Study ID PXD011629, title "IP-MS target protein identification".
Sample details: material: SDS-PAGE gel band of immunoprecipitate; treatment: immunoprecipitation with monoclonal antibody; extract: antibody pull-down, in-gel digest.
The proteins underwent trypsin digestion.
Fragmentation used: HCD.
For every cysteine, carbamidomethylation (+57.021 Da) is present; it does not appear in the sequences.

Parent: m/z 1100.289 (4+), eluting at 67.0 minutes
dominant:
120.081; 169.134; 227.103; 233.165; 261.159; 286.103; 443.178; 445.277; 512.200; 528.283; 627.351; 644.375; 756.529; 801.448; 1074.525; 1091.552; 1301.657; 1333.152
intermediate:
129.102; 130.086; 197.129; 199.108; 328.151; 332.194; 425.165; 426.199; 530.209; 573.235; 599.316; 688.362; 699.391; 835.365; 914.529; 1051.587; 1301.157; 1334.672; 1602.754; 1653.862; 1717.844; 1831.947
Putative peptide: FLLGNVADFNPETDSIPVNDM(+15.99)YVIDQYM(+15.99)LHLLQDLANK
Probability correct: 90%
Monoisotopic mass: 4397.1236 Da; Matched intensity: 82%; Bonds covered: 11 of 37; From protein: Isoleucine--tRNA ligase, mitochondrial (IARS2, Q9NSE4); Protein's organism: Homo sapiens; Observed mass: 4397.127 Da; Residues whose order the peaks leave open: F1-L2, L3-V6, A7-N10, P11-I16, P17-I24, D25-L29, Q33-D34, A36-K38
Peak annotations:
| m/z | ion |
|---|---|
| 120.081 | Imm-F |
| 129.102 | y1-H2O |
| 130.086 | y1-NH3 |
| 169.134 | PV-CO internal |
| 197.129 | PV internal |
| 199.108 | PE-CO internal |
| 227.103 | PE internal |
| 233.165 | a2 |
| 261.159 | b2 |
| 328.151 | PET internal |
| 332.194 | y3 |
| 426.199 | PVND internal |
| 443.178 | PETD internal |
| 445.277 | y4 |
| 528.283 | b5-NH3 |
| 530.209 | PETDS internal |
| 573.235 | PVNDM(+15.99) internal |
| 627.351 | b6-NH3 |
| 644.375 | b6 |
| 688.362 | y6 |
| 801.448 | y7 |
| 914.529 | y8 |
| 1051.587 | y9 |
| 1074.525 | b10-NH3 |
| 1091.552 | b10 |
| 1301.157 | y22-CH4SO++ |
| 1301.657 | y22-CH4SO++ iso1 |
| 1333.152 | y22++ |
| 1602.754 | b15-H2O |
| 1653.862 | y14-CH4SO |
| 1717.844 | y14 |